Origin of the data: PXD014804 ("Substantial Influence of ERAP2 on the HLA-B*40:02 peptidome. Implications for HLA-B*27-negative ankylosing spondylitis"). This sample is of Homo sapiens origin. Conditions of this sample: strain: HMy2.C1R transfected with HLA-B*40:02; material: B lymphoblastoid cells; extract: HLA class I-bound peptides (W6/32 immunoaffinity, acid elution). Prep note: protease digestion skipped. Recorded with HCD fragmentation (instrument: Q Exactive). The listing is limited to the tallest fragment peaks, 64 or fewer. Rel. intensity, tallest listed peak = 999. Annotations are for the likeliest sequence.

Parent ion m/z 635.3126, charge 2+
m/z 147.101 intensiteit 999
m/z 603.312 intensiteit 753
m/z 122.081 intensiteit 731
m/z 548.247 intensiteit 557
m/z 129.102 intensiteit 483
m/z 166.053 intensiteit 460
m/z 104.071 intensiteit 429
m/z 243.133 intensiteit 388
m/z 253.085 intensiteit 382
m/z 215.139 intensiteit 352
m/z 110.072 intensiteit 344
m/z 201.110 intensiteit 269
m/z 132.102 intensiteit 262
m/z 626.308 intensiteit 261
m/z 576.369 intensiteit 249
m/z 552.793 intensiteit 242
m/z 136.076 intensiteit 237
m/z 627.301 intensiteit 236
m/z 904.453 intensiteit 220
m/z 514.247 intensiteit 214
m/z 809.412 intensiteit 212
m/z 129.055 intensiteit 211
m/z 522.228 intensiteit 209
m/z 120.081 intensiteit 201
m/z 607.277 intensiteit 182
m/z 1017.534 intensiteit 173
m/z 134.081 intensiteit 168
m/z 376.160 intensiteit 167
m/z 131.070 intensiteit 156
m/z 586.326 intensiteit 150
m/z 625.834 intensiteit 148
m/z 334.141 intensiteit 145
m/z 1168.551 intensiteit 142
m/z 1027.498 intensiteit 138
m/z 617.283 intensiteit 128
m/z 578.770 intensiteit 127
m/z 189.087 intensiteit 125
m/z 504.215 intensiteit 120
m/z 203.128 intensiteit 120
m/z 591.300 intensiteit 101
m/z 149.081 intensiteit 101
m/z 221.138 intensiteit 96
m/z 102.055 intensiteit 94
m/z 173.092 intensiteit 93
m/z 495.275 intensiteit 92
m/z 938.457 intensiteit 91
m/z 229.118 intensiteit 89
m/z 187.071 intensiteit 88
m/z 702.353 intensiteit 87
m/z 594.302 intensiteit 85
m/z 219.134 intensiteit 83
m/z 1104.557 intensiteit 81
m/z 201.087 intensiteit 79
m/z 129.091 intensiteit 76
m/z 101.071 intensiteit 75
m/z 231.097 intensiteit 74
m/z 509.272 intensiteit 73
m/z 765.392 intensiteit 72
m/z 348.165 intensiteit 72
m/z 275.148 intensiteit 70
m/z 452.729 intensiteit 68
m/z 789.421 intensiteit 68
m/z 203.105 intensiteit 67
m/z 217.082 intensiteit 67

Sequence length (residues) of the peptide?
10 amino acid residues.

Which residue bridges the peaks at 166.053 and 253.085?
The difference is 87.032, which corresponds to serine (S), residue mass 87.032.

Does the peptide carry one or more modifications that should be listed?
Yes, the peptide bears oxidation on M10.

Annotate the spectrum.
166.053 is y1 +M[Oxidation], 253.085 is y2 +S, 765.392 is y6, 514.247 is y8²⁺ +FD, 578.770 is y9²⁺ +E, 243.133 is b2 +LE, 789.421 is b6, 904.453 is b7 +D, 452.729 is b7²⁺, 1017.534 is b8 +I, 509.272 is b8²⁺, 1104.557 is b9 +S, 552.793 is b9²⁺, 189.087 is y2-CH4SO, 215.139 is a2, 603.312 is prec-CH4SO²⁺, 626.308 is prec-H2O²⁺, 548.247 is int EFDR, 102.055 is immonium E, 120.081 is immonium F

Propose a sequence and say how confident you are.
  LEFDRKDISM[Oxidation], 99%